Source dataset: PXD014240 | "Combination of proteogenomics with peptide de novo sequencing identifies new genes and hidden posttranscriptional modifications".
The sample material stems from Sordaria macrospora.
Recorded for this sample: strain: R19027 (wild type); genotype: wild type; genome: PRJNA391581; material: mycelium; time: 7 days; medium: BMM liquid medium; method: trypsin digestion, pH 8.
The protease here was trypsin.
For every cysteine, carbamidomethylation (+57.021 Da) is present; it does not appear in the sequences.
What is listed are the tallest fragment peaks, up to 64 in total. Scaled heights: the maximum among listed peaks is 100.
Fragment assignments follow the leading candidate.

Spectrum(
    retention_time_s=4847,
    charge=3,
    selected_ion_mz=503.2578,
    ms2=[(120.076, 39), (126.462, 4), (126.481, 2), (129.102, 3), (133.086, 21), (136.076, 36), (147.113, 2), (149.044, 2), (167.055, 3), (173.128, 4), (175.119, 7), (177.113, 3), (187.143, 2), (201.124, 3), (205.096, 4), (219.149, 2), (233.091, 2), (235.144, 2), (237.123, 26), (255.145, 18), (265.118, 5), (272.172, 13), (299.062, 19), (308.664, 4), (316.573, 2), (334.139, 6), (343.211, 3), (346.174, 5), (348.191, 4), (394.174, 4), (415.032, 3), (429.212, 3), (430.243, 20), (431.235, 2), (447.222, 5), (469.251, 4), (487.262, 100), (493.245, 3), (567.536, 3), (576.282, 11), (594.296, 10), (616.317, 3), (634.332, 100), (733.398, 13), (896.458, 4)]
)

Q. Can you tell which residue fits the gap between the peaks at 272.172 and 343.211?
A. The spacing comes out at 71.039. That corresponds to alanine (A), residue mass 71.037.

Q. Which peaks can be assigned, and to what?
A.
* 175.12 = y(1)
* 272.17 = y(2)
* 343.21 = y(3)
* 430.24 = y(4)
* 487.26 = y(5)
* 634.33 = y(6)
* 733.40 = y(7)
* 896.46 = y(8)
* 265.12 = b(2)
* 255.15 = y(2)-NH3
* 469.25 = y(5)-H2O
* 616.32 = y(6)-H2O
* 308.66 = y(6)-H2O(2+)
* 334.14 = b(3)-H2O
* 447.22 = b(4)-H2O
* 594.30 = b(5)-H2O
* 237.12 = a(2)
* 173.13 = int(SL-CO)
* 201.12 = int(SL)
* 205.10 = int(FG)
* 348.19 = int(SLF)
* 136.08 = imm. Y

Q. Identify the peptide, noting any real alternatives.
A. TYSLFYVFGSAPR
Match confidence: 99%

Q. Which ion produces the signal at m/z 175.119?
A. m/z 175.119 represents y(1), namely the last residue (R), charge 1+.

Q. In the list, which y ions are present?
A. y1, y2, y3, y4, y5, y6, y7 and y8.

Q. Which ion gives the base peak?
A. At m/z 487.262: y(5), corresponding to the last 5 residues (GSAPR), charge 1+.